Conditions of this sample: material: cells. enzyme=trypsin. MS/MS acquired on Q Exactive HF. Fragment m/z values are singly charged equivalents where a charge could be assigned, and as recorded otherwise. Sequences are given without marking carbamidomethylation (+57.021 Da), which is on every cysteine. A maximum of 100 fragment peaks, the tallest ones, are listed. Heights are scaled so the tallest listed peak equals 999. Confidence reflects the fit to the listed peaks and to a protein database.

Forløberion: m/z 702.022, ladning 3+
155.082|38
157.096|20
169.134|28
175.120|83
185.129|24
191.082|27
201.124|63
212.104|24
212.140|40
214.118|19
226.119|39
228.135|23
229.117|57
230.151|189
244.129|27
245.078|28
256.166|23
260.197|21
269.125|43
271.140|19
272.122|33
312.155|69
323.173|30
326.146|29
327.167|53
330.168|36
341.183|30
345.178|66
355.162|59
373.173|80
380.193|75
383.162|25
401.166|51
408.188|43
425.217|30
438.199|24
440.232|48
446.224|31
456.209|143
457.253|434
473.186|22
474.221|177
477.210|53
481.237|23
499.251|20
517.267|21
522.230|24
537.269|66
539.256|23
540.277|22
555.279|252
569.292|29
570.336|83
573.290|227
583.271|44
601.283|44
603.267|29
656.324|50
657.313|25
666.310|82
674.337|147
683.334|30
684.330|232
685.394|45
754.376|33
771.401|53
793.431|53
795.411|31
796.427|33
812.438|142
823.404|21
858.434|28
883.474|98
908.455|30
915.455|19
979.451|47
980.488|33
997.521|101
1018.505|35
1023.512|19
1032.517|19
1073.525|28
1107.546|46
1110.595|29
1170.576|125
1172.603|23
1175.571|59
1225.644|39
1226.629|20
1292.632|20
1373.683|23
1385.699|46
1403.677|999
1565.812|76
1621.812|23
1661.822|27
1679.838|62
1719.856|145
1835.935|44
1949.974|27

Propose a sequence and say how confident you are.
GPNGVNPDKDLNAQNLPGQR (0.99)

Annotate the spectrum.
175.120 = y1, 457.253 = y4, 570.336 = y5, 812.438 = y7, 883.474 = y8, 997.521 = y9, 1110.595 = y10, 1225.644 = y11, 1565.812 = y14, 1679.838 = y15, 1835.935 = y17, 1949.974 = y18, 155.082 = b2, 269.125 = b3, 326.146 = b4, 425.217 = b5, 539.256 = b6, 1107.546 = b11, 1292.632 = b13, 440.232 = y4-NH3, 795.411 = y7-NH3, 980.488 = y9-NH3, 1661.822 = y15-H2O, 408.188 = b5-NH3, 522.230 = b6-NH3, 1403.677 = b14-NH3, 271.140 = int(NGV), 341.183 = int(PDK), 456.209 = int(PDKD), 569.292 = int(PDKDL), 683.334 = int(PDKDLN)

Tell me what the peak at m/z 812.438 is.
The ion observed at m/z 812.438 is y7. It represents the last 7 residues (QNLPGQR), charge 1+.

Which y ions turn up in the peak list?
y1, y4, y5, y7, y8, y9, y10, y11, y14, y15, y17 and y18.

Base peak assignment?
At m/z 1403.677 the ion is b14-NH3, which denotes the first 14 residues (GPNGVNPDKDLNAQ), charge 1+ after loss of ammonia.

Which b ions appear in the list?
b2, b3, b4, b5, b6, b11 and b13.